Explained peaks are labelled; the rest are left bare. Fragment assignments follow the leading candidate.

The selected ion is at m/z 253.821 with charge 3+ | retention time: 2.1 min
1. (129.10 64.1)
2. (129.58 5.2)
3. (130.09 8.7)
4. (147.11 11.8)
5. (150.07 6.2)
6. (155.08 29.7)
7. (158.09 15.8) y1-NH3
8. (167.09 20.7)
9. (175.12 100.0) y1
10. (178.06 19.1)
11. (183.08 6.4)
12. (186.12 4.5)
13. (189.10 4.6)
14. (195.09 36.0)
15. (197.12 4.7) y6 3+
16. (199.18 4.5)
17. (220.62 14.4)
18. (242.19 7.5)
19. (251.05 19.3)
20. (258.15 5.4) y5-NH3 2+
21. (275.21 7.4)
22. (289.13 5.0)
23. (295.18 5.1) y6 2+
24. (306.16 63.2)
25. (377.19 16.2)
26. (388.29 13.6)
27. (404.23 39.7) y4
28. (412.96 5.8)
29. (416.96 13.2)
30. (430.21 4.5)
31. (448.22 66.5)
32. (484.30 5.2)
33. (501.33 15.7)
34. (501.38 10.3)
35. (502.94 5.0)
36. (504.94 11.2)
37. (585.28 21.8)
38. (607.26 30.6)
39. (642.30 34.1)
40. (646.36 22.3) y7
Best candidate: IGGKGTAR
Confidence: 0.98
Modifications: none
Theoretical neutral mass: 758.4399 Da
Explained intensity: 25%
Backbone bonds with an ion: 4 of 7
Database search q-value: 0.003
Order not shown by the fragments: G3-K4, G5-A7

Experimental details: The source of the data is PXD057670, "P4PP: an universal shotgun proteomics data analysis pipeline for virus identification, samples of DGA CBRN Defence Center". The sample: strain: Vero; material: cell culture supernatant; extract: SP3 bead-based trypsin digest. Proteolytic enzyme: trypsin. The peptides were measured on Q Exactive.